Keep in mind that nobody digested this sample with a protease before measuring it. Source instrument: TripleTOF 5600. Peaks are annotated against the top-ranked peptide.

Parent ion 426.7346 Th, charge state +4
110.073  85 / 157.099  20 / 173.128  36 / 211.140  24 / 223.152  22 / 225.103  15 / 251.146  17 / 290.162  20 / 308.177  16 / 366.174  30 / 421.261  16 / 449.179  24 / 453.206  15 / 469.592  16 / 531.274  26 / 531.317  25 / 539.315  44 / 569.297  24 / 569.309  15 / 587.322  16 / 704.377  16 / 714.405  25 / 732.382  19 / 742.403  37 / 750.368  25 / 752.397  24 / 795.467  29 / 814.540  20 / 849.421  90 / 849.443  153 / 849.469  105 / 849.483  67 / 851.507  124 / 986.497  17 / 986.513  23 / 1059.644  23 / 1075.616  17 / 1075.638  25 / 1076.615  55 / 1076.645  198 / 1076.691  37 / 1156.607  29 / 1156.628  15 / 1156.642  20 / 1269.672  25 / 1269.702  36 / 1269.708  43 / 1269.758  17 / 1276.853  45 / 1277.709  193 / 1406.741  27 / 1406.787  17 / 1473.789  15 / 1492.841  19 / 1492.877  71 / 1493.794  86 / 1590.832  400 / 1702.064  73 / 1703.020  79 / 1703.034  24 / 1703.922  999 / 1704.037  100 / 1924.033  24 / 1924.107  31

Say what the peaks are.
752.397 y6, 849.443 y7 +P, 986.513 y8 +H, 1156.607 y10 +GL, 1269.702 y11 +L, 1406.741 y12 +H, 469.592 y12^3, 1493.794 y13 +S, 1590.832 y14 +P, 211.140 b2 +LP, 587.322 b6-H2O, 1703.922 parent, 110.073 imm H

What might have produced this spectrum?
LPSHLGLHPERVSYV (99%)